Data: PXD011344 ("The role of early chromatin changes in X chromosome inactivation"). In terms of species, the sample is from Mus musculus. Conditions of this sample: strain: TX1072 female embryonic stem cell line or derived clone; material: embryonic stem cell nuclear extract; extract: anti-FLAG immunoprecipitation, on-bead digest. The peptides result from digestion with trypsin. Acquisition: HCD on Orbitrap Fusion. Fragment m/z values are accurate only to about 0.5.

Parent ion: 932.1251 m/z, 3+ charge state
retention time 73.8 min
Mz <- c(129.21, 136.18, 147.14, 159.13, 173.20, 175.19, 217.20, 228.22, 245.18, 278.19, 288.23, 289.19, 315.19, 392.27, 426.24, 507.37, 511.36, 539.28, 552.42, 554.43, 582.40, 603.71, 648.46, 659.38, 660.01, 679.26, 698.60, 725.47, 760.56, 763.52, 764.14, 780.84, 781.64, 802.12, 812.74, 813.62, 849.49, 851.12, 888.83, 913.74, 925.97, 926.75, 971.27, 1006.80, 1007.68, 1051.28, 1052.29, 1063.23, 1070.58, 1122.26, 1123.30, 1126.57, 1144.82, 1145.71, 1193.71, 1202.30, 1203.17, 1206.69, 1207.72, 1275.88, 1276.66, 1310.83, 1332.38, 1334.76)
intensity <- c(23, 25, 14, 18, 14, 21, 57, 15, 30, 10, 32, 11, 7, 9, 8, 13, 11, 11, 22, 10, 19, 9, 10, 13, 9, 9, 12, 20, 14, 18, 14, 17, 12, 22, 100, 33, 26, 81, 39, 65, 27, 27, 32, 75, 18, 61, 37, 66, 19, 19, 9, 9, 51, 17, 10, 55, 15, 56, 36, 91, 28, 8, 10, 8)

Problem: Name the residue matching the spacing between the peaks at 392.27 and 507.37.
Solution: For a gap of 115.10, the match is aspartate (D), with residue mass 115.03.

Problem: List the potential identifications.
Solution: MLFDYLADKHGFRQEYLDTLYR
Reliability: 0.99

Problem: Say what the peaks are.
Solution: 136.18 Y immonium; 175.19 y1; 217.20 a2; 245.18 b2; 392.27 b3; 507.37 b4; 552.42 y4; 763.52 y18^3 or y6-NH3; 780.84 y12^2; 802.12 y19^3; 849.49 y13^2; 851.12 y20^3; 888.83 y21^3; 913.74 y14^2; 971.27 y15^2; 1006.80 y16^2; 1063.23 y17^2; 1122.26 b18^2; 1144.82 y18^2; 1202.30 y19^2; 1275.88 y20^2; 1310.83 b21^2; 1332.38 y21^2

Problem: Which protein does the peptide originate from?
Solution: Eukaryotic translation initiation factor 3 subunit E (Eif3e, P60229), residues 112 to 133.

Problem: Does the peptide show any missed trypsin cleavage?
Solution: 2, C-terminal to K9 and R13.

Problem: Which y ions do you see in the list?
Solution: y1, y4, y12, y13, y14, y15, y16, y17, y18, y19, y20 and y21.